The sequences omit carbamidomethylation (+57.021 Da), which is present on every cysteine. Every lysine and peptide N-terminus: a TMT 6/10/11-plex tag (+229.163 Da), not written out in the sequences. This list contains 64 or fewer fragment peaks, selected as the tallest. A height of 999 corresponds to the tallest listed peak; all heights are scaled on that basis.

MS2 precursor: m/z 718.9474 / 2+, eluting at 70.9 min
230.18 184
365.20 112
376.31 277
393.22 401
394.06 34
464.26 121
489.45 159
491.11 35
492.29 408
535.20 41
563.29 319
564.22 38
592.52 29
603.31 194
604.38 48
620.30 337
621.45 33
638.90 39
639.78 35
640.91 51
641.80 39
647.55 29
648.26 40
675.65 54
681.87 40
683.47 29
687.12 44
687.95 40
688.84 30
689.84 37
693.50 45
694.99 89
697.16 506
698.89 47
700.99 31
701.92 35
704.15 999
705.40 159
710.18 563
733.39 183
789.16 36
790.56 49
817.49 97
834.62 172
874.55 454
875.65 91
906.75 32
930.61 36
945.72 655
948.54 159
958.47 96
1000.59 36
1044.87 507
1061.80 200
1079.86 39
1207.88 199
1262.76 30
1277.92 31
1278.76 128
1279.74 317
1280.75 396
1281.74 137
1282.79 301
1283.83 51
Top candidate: YVAGITNLK (0.99)
Modifications: only the fixed ones
Chemical formula: C61[13C]8H115N13[15N]2O17
Monoisotopic mass: 1435.8804 Da
Precursor error: -0.1 ppm
Matched intensity: 65%
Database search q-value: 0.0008
Protein match: Lactotransferrin (LTF, P02788)
Protein positions: 686-694
Termini: one end was not made by the enzyme
Interpreted peaks:
| m/z | ion |
|---|---|
| 704.15 | y4 |
| 945.72 | y7 |
| 710.18 | parent-18^2 |
| 1044.87 | y8 |
| 874.55 | y6 |
| 492.29 | b2 |
| 393.22 | b1 |
| 620.30 | b4 |
| 563.29 | b3 |
| 376.31 | y1 |
| 1061.80 | b8 |
| 603.31 | y3 |
| 733.39 | b5 |
| 834.62 | b6 |
| 489.45 | y2 |
| 948.54 | b7 |
| 464.26 | a2 |
| 365.20 | a1 |
| 817.49 | y5 |
| 875.65 | y6 isotope |
| 604.38 | y3 isotope |
| 535.20 | a3 |
| 564.22 | b3 isotope |
| 930.61 | b7-18 |
| 394.06 | b1 isotope |
| 621.45 | b4 isotope |

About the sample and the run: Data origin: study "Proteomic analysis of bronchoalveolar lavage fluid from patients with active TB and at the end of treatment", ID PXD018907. The sample was taken from Homo sapiens. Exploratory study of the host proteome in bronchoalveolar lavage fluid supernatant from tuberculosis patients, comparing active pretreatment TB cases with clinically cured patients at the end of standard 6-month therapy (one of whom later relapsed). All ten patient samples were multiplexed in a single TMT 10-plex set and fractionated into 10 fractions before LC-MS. Recorded for this sample: material: bronchoalveolar lavage fluid supernatant; mixed groups: active TB pretreatment and end of treatment in one TMT set; extract: albumin and IgG depleted, C18 StageTip fractionated peptides; fraction: fraction 8. The protease used was trypsin. Fragment spectra were generated by CID and measured on Orbitrap Fusion Lumos. Fragment tolerance: 0.5 m/z.